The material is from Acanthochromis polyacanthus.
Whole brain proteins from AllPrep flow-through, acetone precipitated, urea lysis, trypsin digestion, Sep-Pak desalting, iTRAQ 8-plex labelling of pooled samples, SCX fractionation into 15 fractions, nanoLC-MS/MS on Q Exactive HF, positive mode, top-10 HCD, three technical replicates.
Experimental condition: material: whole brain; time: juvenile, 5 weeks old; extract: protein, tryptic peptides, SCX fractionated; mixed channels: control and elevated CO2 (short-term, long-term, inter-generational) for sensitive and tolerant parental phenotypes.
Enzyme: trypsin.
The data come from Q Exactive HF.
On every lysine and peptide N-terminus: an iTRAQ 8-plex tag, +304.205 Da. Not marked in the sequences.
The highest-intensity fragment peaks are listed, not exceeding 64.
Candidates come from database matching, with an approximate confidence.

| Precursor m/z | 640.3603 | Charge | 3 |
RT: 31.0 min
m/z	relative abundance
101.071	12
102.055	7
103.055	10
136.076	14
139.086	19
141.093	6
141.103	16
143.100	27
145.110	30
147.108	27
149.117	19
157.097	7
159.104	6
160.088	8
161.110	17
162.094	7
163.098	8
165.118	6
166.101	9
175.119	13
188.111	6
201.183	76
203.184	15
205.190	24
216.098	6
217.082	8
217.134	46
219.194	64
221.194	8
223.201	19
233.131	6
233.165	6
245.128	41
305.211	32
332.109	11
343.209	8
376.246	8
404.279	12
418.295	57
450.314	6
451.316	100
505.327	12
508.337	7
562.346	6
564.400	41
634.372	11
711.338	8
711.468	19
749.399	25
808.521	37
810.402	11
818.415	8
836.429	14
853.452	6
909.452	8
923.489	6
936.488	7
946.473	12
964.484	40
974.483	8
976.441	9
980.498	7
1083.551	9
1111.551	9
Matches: {"ISEDSQFPFIK": "99%"}
Modifications: only the fixed ones
Formula: C75[13C]14H139N19[15N]2O25
Monoisotopic mass: 1918.0661 Da
Intensity explained: 41%
Cleavages seen: 10 of 10
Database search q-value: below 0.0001
Protein: Vesicle-fusing ATPase (A0A3Q1ELM4)
Order not fixed by the main ion series: none
Annotation:
imm. Q	101.07
imm. E	102.06
intact tag	305.21
int SED	332.11
b1	418.30
y1	451.32
b2	505.33
y2	564.40
b3	634.37
y3	711.47
b4	749.40
y4	808.52
b5-18	818.42
b5	836.43
a6	936.49
b6-18	946.47
b6	964.48
a7	1083.55
b7	1111.55